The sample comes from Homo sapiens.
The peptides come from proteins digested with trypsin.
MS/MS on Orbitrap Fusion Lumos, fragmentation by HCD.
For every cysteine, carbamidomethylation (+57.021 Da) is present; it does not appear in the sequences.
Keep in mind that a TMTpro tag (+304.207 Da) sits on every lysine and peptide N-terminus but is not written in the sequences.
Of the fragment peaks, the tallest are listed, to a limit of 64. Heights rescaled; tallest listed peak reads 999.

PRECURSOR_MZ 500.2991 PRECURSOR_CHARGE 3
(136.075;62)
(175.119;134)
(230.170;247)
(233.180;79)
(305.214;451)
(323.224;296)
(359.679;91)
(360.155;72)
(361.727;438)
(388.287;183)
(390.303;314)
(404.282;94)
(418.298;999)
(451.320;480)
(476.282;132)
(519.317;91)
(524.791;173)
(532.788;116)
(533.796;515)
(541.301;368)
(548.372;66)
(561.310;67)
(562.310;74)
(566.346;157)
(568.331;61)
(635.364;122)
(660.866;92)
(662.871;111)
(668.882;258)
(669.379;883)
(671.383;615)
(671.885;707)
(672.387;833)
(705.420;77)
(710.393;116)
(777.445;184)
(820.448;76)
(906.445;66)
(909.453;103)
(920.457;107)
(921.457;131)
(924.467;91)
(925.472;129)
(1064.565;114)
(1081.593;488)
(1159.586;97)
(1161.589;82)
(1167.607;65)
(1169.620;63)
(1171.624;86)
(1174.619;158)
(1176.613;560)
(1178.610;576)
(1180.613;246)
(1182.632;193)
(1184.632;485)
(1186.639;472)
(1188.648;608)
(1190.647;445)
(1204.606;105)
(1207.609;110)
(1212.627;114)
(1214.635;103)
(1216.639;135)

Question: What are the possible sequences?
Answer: IPFDRDK
Certainty: very likely

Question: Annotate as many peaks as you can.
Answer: 305.214: intact tag, 360.155: PFD internal, 361.727: y3++, 390.303: a1, 418.298: b1, 451.320: y1, 524.791: b6++, 532.788: y6-NH3++, 541.301: y6++, 566.346: y2, 705.420: y3-NH3, 777.445: b4, 820.448: y4-NH3, 1064.565: y6-NH3, 1081.593: y6

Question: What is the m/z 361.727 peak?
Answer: m/z 361.727: y3++, the last 3 residues (RDK), charge 2+.

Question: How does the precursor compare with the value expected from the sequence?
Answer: The m/z calculates to 500.3006, so the error is -3.1 ppm.

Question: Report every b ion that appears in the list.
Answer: b1, b4 and b6.

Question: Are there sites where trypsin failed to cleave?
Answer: Missed after R5; count 1.